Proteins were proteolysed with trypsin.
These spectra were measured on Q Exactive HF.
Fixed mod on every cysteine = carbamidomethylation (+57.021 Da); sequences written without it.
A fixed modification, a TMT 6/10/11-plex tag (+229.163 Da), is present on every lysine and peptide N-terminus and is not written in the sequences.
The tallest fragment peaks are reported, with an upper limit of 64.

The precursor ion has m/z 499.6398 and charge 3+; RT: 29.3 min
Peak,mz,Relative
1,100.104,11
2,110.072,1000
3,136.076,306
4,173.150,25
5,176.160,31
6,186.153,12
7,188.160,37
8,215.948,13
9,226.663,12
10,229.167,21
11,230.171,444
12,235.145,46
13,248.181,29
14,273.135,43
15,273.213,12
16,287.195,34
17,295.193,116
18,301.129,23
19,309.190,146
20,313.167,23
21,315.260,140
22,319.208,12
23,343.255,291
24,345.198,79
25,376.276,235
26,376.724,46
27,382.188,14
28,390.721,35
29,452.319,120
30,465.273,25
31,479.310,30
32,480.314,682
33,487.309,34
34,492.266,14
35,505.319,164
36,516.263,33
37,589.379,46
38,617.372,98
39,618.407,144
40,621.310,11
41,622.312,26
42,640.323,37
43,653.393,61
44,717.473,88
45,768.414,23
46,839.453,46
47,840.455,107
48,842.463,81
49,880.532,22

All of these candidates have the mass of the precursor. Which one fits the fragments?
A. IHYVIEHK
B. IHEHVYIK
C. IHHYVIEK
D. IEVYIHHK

Answer: C

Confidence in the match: secure
Fragment matches:
- 110.072: imm(H)
- 136.076: imm(Y)
- 230.171: tag ion
- 273.135: internal HY-CO
- 301.129: internal HY
- 309.190: b3++
- 315.260: a1
- 343.255: b1
- 376.276: y1
- 390.721: b4++
- 452.319: a2
- 480.314: b2
- 487.309: y2-H2O
- 505.319: y2
- 589.379: a3
- 617.372: b3
- 618.407: y3
- 717.473: y4
- 880.532: y5